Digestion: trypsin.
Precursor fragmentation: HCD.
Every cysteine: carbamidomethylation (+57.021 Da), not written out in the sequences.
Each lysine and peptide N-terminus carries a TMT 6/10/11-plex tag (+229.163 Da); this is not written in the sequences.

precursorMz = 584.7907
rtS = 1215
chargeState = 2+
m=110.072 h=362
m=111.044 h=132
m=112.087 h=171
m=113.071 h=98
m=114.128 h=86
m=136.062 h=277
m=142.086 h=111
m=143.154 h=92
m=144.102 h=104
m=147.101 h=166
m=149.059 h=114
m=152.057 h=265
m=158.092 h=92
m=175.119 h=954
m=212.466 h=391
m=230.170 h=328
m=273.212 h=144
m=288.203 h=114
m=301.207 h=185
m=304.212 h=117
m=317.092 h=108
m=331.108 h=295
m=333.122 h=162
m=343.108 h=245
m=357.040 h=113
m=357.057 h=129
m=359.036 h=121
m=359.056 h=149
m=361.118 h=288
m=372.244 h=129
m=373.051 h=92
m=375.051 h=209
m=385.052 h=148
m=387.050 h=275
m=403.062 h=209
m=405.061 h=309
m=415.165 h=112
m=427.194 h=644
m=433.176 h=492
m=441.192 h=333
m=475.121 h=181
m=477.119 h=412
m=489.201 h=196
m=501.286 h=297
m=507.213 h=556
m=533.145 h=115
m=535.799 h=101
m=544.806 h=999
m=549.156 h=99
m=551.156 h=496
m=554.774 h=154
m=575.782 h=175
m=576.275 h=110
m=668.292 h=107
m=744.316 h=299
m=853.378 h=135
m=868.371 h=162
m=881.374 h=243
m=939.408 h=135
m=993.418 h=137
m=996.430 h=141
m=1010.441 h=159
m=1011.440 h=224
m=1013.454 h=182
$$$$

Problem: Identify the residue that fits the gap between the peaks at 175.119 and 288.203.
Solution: Subtraction gives 113.084, which matches the residue mass of leucine or isoleucine (L/I) (113.084).

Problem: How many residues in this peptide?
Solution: Length: 7 residues.

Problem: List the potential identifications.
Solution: AAEY[Phospho]HLR (99%)

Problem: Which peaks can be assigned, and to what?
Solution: 175.12 y1; 288.20 y2; 668.29 y4; 868.37 y6; 301.21 b1; 372.24 b2; 501.29 b3; 744.32 b4; 881.37 b5; 441.19 b5²⁺; 158.09 y1-NH3; 273.21 a1; 853.38 a5; 535.80 parent-H3PO4²⁺; 575.78 parent-H2O²⁺; 576.28 parent-NH3²⁺; 110.07 immonium H; 112.09 immonium R-NH3; 230.17 cleaved tag

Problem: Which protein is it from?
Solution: G-protein-signaling modulator 1 (GPSM1, Q86YR5), residues 308 to 314.

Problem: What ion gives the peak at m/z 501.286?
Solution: m/z: 501.286 | Ion: b3 | Description: the first 3 residues (AAE), charge 1+